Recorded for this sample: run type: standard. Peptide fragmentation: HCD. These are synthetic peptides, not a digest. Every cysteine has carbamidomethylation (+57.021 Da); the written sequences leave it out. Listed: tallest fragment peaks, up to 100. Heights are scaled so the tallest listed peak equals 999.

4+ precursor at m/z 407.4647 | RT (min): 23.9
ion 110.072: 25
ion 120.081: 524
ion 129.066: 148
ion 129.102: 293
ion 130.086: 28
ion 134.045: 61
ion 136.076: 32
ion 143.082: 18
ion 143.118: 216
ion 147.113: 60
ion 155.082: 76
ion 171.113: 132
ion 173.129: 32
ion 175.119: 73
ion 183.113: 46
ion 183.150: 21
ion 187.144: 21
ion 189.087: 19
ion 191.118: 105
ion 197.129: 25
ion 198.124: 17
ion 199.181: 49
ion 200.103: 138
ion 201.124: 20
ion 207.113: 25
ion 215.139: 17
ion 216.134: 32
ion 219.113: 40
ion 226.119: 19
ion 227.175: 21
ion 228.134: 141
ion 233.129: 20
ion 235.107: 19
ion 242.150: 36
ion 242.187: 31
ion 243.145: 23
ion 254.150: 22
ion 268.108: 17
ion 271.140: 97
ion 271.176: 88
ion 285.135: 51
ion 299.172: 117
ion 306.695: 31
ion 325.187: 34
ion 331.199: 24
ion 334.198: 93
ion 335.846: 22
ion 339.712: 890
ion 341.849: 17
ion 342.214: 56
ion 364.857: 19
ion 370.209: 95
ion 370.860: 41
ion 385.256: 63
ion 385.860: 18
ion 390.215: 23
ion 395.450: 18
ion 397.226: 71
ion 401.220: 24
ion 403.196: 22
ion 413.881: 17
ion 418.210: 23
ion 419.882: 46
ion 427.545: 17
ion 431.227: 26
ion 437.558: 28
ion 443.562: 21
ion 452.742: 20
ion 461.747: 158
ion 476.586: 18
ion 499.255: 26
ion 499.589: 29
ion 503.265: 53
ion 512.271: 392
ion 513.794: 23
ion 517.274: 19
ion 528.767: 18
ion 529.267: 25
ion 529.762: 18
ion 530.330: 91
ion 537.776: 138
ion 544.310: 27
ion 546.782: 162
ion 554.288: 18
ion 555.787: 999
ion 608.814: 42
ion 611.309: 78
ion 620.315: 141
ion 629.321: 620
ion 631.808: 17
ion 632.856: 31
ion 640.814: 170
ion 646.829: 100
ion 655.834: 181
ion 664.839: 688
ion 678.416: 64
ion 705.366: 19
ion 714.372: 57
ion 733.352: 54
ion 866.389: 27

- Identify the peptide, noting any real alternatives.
  1. AGAVAFSTEDHRPLR (confidence 0.99)

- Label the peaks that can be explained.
  555.787 y9++
339.712 y5++
664.839 y11++
629.321 y10++
120.081 immonium F
512.271 y8++
143.118 int(AV-CO)
655.834 y11-H2O++
546.782 y9-H2O++
461.747 y7++
129.066 b2
620.315 y10-H2O++
228.134 int(GAV)
200.103 b3
171.113 int(AV)
299.172 b4
191.118 int(AF-CO)
370.209 b5
271.176 y2-NH3
175.119 y1
397.226 y6++
678.416 y5
385.256 y3
714.372 y12++
342.214 a5
503.265 y8-H2O++
419.882 y10+++
370.860 y9+++
219.113 int(AF)
242.150 int(AVA)
207.113 int(FS-CO)
110.072 immonium H
331.199 y5-NH3++
443.562 y11+++
452.742 y7-H2O++
189.087 int(ST)
517.274 b6
235.107 int(FS)
476.586 y12+++
341.849 y8+++

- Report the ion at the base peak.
  The signal at m/z 555.787 corresponds to y9++, namely the last 9 residues (STEDHRPLR), charge 2+.

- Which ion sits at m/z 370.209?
  m/z 370.209 corresponds to b5, i.e. the first 5 residues (AGAVA), charge 1+.

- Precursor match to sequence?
  Error in ppm: +1.4 (calculated m/z 407.4641).